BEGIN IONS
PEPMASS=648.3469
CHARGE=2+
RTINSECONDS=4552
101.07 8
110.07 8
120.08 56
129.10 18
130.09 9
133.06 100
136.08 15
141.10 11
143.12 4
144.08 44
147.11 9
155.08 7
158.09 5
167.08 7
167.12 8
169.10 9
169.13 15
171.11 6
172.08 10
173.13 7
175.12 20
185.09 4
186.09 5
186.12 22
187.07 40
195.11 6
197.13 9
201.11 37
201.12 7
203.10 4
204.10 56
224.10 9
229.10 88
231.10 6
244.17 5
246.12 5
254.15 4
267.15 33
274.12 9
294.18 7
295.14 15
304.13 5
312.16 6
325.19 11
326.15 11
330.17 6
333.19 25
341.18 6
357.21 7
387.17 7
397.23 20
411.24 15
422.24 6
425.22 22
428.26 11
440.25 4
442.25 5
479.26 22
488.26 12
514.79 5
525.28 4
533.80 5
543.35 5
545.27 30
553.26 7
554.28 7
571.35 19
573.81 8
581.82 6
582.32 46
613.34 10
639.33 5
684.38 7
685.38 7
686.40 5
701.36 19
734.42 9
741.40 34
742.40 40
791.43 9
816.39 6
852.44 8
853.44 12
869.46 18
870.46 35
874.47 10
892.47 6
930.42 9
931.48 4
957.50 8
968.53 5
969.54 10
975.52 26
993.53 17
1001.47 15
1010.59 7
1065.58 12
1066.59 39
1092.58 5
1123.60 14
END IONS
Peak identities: [(133.06, "y1"), (136.08, "imm Y"), (186.09, "y2-H2O"), (187.07, "y2-NH3"), (204.10, "y2"), (312.16, "internal-LDT-H2O"), (330.17, "internal-LDT"), (357.21, "b3"), (440.25, "b4-H2O"), (488.26, "b9-H2O^2+"), (543.35, "a5"), (571.35, "b5"), (573.81, "b11-NH3^2+"), (582.32, "b11^2+"), (734.42, "b6"), (791.43, "b7"), (874.47, "b8-H2O"), (892.47, "b8"), (975.52, "b9-H2O"), (993.53, "b9"), (1092.58, "b10")]
Peptide matches:
1) KLDTIYGTTVAN - confident, 99%
Molecular formula: C57H94N14O20 | Error: +1.8 ppm | Explained intensity: 27% | Cleavages seen: 8 of 11 | From protein: Large ribosomal subunit protein uL4 (rpl-4, O02056) | Protein positions: 258-269

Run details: The study's record names Caenorhabditis elegans and Homo sapiens. The digesting enzyme was trypsin. The instrument in this experiment was Q Exactive HF; ions were fragmented by HCD.